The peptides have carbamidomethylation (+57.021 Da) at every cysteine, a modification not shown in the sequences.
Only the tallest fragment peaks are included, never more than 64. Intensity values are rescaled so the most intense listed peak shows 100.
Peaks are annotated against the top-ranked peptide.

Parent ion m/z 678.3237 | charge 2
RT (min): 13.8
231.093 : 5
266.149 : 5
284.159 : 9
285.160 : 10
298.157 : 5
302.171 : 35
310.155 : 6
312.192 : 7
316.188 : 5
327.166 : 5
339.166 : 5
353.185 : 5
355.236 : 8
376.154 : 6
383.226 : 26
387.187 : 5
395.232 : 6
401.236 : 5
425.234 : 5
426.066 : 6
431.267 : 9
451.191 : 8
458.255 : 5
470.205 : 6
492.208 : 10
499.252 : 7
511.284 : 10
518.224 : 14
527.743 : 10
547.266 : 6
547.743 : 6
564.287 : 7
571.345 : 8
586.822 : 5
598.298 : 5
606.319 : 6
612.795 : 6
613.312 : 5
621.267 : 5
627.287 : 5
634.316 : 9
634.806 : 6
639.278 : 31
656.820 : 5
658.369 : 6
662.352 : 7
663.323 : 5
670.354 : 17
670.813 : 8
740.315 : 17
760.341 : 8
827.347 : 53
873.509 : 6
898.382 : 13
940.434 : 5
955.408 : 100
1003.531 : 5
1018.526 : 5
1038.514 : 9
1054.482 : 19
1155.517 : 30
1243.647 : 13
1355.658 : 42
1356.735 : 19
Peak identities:
284.159	b3-H2O
302.171	b3
383.226	b4-H2O
401.236	b4
458.255	b5
492.208	y4
511.284	b6-H2O
527.743	y10 2+
621.267	y5-H2O
634.806	y12 2+
639.278	y5
740.315	y6
827.347	y7
898.382	y8
955.408	y9
1054.482	y10
1155.517	y11
ID: SITVGASTFSDDR 0.99
Calculated mass: 1354.6365 Da
Explained intensity: 51%
Bonds covered: 9 of 12

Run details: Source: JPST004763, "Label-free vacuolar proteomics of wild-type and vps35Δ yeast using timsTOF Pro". The sample analysed here came from Saccharomyces cerevisiae. The sample: strain: BY4741; material: isolated vacuoles; genotype: vps35 deletion; time: stationary phase. Cleavage enzyme: trypsin. The experiment used timsTOF Pro as its mass spectrometer.